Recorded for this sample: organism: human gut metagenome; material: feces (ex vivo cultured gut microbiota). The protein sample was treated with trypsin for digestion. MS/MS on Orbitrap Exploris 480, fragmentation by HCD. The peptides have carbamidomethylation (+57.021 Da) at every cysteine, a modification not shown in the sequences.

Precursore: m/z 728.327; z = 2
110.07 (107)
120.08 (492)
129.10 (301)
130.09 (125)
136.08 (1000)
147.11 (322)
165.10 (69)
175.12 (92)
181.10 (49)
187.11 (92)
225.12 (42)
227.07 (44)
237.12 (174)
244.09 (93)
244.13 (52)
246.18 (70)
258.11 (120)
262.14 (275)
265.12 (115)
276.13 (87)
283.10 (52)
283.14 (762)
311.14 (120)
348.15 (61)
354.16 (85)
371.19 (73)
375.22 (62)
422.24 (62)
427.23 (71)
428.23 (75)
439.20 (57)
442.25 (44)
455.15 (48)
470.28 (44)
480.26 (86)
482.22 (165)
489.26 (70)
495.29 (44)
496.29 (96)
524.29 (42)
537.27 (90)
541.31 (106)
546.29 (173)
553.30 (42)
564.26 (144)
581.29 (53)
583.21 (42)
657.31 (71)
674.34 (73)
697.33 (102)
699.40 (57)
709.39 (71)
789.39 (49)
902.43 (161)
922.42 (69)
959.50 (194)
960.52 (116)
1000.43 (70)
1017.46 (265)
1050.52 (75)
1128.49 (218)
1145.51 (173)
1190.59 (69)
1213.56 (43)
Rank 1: YFQDNNQGNIDK (confident)
Theoretical neutral mass: 1454.6426 Da
Explained intensity: 62%
Cleavages seen: 9 of 11
Order taken from the database: Y1-F2
Annotation: imm(Y) = 136.08; a2 = 283.14; imm(F) = 120.08; y1 = 147.11; y1-18 = 129.10; y2 = 262.14; y9 = 1017.46; y10-17 = 1128.49; y5 = 546.29; y10 = 1145.51; y8 = 902.43; y10-18^2 = 564.26; y1-17 = 130.09; b2 = 311.14; internal-QD = 244.09; internal-FQ = 276.13; y6 = 674.34; y6-17 = 657.31; y4 = 489.26; y9-17 = 1000.43; y3 = 375.22; b3 = 439.20; y2-18 = 244.13